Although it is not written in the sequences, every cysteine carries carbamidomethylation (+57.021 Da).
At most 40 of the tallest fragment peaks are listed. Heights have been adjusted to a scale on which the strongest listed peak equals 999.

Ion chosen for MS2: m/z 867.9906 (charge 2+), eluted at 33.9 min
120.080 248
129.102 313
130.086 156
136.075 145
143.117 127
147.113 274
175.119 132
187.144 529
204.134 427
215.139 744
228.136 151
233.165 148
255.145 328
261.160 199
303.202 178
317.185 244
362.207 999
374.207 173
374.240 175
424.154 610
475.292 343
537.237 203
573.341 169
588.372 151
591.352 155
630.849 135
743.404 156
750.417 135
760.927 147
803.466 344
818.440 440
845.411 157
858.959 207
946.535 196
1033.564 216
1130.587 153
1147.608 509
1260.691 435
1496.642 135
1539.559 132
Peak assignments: 147.113 is y1 +K, 204.134 is y2 +G, 303.202 is y3 +V, 374.240 is y4 +A, 573.341 is y6 +AQ, 818.440 is y9 +SSA, 946.535 is y10 +K, 1033.564 is y11 +S, 1147.608 is y12 +N, 1260.691 is y13 +I, 630.849 is y13++, 760.927 is y15++ +FL, 215.139 is b2 +TL, 362.207 is b3 +F, 475.292 is b4 +L, 588.372 is b5 +I, 129.102 is y1-H2O, 130.086 is y1-NH3, 1130.587 is y12-NH3, 187.144 is a2, 228.136 is int. IN, 233.165 is int. LF-CO, 261.160 is int. LF, 120.080 is immonium F
Peptide call: TLFLINSKSSAAQAVGK
Match confidence: very high
Modifications: none; Elemental formula: C77H131N21O24; Theoretical neutral mass: 1733.9676 Da; Mass error: -0.5 ppm; Bond coverage: 12 of 16; Precursor neutral mass: 1733.967 Da

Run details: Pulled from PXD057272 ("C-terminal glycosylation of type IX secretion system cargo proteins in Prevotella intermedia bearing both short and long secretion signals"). The sample under study is from Prevotella intermedia ATCC 25611 = DSM 20706. Sample conditions: strain: ATCC 25611; medium: brain-heart infusion and tryptic soy broth with hemin, vitamin K and cysteine; time: 24 h growth. The peptides result from digestion with trypsin. Mass spectrometer used: Orbitrap Fusion Lumos.